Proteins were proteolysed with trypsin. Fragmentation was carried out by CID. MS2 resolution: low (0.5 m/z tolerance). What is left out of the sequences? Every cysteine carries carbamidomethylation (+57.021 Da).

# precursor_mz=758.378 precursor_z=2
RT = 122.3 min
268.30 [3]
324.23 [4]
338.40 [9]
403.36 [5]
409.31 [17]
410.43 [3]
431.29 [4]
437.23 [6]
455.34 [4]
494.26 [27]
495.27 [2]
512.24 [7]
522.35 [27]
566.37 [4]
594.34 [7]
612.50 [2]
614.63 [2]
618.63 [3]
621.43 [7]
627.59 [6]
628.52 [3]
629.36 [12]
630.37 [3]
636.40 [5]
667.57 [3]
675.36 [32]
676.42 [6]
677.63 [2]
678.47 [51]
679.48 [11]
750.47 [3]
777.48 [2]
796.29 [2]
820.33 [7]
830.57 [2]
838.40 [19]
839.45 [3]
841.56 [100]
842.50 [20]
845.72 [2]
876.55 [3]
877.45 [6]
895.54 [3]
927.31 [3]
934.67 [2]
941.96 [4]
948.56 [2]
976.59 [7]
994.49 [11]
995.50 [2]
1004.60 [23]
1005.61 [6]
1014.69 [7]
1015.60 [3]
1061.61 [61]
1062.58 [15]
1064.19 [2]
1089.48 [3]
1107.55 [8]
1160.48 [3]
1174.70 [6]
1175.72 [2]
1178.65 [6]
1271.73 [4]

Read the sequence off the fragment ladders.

The neutral mass calculated from the precursor m/z 758.378 and charge 2+ is 1514.741 Da.

y ions in order from the C-terminus, measured from water plus a proton (19.018):
y2 338.40: +319.38 = a gap, perhaps R + Y
y3 409.31: +70.91 = A
y4 522.35: +113.04 = L/I
y5 621.43: +99.08 = V
y6 678.47: +57.04 = G
y7 841.56: +163.09 = Y
y8 1004.60: +163.04 = Y
y9 1061.61: +57.01 = G
y10 1174.70: +113.09 = L/I
y11 1271.73: +97.03 = P
The last y ion falls 244.02 short of MH+, which corresponds to a gap, perhaps D + E, or F + P, or L/I + M, or M(+15.99) + P

b ladder, read from the N-terminal end, beginning with a proton (1.007):
b 455.34: +454.33 = a gap of unknown composition
b 512.24: +56.90 = G
b 675.36: +163.12 = Y
b 838.40: +163.04 = Y
b 895.54: +57.14 = G
b 994.49: +98.95 = V
b 1107.55: +113.06 = L/I
b 1178.65: +71.10 = A
Subtracting water and the last b ion from MH+: 319.09 = a gap, perhaps R + Y

Result: [gap 244.02]PLGYYGVLA[gap 319.38], incomplete where a mass is shown. L stands for leucine or isoleucine, which have the same mass.

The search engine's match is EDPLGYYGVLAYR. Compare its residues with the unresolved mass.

244.02 Da is ED, whose residues add up to 244.070.
319.38 Da is YR, whose residues add up to 319.164.
Calculated mass 1514.741 Da; observed 1514.741 Da.

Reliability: 99%
Annotated peaks: y2 338.40; y3 409.31; y4 522.35; y5 621.43; y6 678.47; y7 841.56; y8 1004.60; y9 1061.61; y10 1174.70; y11 1271.73; y11++ 636.40; b4 455.34; b5 512.24; b6 675.36; b7 838.40; b8 895.54; b9 994.49; b10 1107.55; b11 1178.65; b3-H2O 324.23; b4-H2O 437.23; b5-H2O 494.26; b7-H2O 820.33; b8-H2O 877.45; b9-H2O 976.59; y3 M+1 410.43; b6 M+1 676.42; y6 M+1 679.48; b7 M+1 839.45; y7 M+1 842.50; b9 M+1 995.50; y8 M+1 1005.61; y9 M+1 1062.58; y10 M+1 1175.72